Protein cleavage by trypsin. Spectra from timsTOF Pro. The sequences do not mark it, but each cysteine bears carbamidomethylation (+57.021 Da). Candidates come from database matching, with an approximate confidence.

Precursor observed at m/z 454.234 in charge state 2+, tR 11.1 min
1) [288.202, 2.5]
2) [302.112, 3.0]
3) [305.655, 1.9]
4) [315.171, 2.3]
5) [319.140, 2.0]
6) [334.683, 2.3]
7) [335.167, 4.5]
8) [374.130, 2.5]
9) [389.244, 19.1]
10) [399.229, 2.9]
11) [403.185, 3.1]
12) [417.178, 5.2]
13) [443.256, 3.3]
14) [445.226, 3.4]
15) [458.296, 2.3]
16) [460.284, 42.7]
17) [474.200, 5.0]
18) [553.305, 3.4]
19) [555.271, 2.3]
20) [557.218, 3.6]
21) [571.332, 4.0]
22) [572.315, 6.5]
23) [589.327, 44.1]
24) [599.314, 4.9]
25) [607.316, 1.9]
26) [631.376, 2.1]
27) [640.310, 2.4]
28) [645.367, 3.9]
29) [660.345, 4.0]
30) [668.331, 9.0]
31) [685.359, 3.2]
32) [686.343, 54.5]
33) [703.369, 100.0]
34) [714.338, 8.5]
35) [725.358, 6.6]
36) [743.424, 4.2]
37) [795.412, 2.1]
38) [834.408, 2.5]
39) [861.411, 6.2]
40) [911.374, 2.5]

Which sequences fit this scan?
GFNEATIR - 99%

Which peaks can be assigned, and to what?
y2 288.202; b3-NH3 302.112; b3 319.140; y3 389.244; y4-NH3 443.256; precursor-H2O++ 445.226; y4 460.284; y5 589.327; y6-H2O 685.359; y6-NH3 686.343; y6 703.369

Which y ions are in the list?
y2, y3, y4, y5 and y6.

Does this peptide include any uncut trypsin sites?
It has none.

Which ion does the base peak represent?
What appears at m/z 703.369 is y6, namely the last 6 residues (NEATIR), charge 1+.

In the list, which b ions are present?
b3.